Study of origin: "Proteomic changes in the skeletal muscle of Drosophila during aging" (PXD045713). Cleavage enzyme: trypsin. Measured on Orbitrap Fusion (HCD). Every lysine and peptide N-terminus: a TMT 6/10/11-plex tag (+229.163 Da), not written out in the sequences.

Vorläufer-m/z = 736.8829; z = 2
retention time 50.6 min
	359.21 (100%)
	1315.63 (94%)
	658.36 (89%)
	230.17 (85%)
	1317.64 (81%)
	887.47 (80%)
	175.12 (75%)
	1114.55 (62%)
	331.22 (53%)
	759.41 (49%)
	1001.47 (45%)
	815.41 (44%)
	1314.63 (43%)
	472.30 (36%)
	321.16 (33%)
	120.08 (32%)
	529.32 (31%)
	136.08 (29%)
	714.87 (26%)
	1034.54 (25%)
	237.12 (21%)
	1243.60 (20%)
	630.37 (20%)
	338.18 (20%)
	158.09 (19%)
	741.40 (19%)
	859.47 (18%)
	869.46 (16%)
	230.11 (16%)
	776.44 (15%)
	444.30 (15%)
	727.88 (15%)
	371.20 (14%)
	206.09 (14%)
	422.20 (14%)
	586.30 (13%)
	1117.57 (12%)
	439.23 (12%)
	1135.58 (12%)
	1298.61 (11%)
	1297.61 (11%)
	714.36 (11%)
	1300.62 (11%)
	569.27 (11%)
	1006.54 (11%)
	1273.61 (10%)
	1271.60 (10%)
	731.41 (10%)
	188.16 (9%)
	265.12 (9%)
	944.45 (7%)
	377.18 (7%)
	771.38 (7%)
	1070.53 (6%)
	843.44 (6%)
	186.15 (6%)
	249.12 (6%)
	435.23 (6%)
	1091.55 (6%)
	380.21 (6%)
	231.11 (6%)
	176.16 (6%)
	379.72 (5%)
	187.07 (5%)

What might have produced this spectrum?
1. ELGETQFTYR - 99%

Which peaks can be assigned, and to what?
359.21 -> b_1 | 658.36 -> b_4 | 230.17 -> cleaved tag | 887.47 -> b_6 | 175.12 -> y_1 | 1114.55 -> y_9 | 331.22 -> a_1 | 759.41 -> b_5 | 1001.47 -> y_8 | 815.41 -> y_6 | 472.30 -> b_2 | 321.16 -> y_2-NH3 | 120.08 -> F immonium | 529.32 -> b_3 | 136.08 -> Y immonium | 1034.54 -> b_7 | 237.12 -> internal-TY-CO | 630.37 -> a_4 | 338.18 -> y_2 | 158.09 -> y_1-NH3 | 741.40 -> b_5-H2O | 859.47 -> a_6 | 869.46 -> b_6-H2O | 230.11 -> internal-TQ | 444.30 -> a_2 | 727.88 -> p-H2O++ | 422.20 -> y_3-NH3 | 586.30 -> y_4 | 1117.57 -> b_8-H2O | 439.23 -> y_3 | 1135.58 -> b_8 | 714.36 -> y_5 | 569.27 -> y_4-NH3 | 1006.54 -> a_7 | 731.41 -> a_5 | 265.12 -> internal-TY | 944.45 -> y_7 | 377.18 -> internal-TQF | 249.12 -> internal-FT | 231.11 -> internal-FT-H2O | 187.07 -> internal-GE